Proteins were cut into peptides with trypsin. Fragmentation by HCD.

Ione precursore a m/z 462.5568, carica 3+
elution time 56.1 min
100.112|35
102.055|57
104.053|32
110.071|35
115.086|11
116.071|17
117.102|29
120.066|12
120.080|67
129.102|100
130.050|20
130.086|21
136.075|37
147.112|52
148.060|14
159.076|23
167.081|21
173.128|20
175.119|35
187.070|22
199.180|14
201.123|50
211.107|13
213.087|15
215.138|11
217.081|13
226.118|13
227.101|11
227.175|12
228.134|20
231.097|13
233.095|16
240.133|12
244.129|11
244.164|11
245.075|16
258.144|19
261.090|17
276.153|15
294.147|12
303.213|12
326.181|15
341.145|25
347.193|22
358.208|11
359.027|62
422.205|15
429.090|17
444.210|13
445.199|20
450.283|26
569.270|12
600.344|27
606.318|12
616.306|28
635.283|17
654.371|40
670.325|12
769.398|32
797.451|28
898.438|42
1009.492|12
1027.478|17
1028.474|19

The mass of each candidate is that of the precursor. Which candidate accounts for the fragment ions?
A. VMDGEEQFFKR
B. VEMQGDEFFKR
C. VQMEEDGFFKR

The answer is C. Matching b and y ions: 3 for A, 4 for B and 8 for C.

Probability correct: 0.99
Peak assignments: {"E immonium": 102.055, "M immonium": 104.053, "F immonium": 120.080, "y1": 175.119, "b2-17": 211.107, "b2": 228.134, "y2": 303.213, "y3": 450.283, "y10-17^2": 635.283, "y5": 654.371, "y6": 769.398, "y7": 898.438, "y8": 1027.478, "y8 iso1": 1028.474}